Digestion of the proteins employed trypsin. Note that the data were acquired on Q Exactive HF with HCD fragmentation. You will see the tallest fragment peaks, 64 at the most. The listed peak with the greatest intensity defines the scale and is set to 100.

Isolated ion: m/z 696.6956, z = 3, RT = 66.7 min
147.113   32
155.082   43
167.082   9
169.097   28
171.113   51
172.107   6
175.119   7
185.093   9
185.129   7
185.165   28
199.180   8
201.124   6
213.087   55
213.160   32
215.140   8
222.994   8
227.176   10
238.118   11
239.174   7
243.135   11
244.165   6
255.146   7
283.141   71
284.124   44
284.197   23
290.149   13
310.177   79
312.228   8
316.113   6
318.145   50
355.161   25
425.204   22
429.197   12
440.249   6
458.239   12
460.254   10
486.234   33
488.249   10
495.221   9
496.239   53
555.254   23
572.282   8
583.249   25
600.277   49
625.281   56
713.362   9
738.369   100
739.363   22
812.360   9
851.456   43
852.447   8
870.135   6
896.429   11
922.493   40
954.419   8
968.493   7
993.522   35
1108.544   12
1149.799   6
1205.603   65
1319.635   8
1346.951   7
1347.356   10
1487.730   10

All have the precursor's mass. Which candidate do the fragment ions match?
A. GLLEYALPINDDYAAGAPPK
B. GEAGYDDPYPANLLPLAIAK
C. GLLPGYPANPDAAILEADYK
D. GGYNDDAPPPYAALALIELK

GLLPGYPANPDAAILEADYK, candidate C.

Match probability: 99%
Marked peaks:
| m/z | ion |
|---|---|
| 738.37 | y6 |
| 310.18 | y2 |
| 283.14 | int PAN |
| 1205.60 | y11 |
| 625.28 | y5 |
| 213.09 | int PD |
| 496.24 | y4 |
| 171.11 | b2 |
| 318.15 | int PGY |
| 600.28 | int PGYPAN |
| 284.12 | int PDA |
| 155.08 | int PG |
| 851.46 | y7 |
| 922.49 | y8 |
| 993.52 | y9 |
| 486.23 | int PGYPA |
| 147.11 | y1 |
| 169.10 | int PA |
| 355.16 | int PDAA |
| 284.20 | b3 |
| 425.20 | y3 |
| 429.20 | int LEAD |
| 1108.54 | y10 |
| 243.14 | int LE |
| 1487.73 | y14 |
| 227.18 | int LL |
| 495.22 | int PANPD |
| 185.09 | int PD-CO |
| 1319.64 | y12 |
| 215.14 | int LE-CO |
| 199.18 | int LL-CO |
| 185.13 | int AI |
| 316.11 | int EAD |